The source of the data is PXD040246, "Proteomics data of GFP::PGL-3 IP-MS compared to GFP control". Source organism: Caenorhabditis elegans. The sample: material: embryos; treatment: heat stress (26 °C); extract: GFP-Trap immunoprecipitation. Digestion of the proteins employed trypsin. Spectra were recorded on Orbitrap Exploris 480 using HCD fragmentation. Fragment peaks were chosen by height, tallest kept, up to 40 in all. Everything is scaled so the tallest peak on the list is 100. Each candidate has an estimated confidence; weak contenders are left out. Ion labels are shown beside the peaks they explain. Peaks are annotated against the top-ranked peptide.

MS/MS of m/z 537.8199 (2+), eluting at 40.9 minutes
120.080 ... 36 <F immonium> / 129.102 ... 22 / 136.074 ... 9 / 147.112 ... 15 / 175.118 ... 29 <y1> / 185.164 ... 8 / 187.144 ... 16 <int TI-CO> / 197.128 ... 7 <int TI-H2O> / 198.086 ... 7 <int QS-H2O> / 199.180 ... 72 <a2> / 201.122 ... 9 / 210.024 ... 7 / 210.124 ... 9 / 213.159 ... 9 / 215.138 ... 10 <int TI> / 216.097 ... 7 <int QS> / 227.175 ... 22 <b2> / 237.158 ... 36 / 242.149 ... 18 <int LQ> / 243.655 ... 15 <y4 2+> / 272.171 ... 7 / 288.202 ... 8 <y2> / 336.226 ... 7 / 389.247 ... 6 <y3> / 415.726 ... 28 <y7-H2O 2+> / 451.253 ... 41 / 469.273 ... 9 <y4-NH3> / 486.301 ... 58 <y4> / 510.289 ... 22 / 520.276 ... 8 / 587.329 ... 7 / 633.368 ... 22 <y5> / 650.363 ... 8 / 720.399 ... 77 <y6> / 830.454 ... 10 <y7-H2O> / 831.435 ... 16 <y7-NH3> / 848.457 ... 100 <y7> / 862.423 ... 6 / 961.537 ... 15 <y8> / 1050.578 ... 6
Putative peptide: ILQSFPTIR
Confidence: firm, 99%
Monoisotopic mass: 1073.6233 Da
Precursor error: +1.8 ppm
Explained intensity: 71%
Bond coverage: 8 of 8
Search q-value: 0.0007
Protein: HAT C-terminal dimerisation domain-containing protein (gon-14, H2L033)
Location: 787-795
Species: Caenorhabditis elegans
Precursor neutral mass: 1073.625 Da
Residues the ladder does not order: none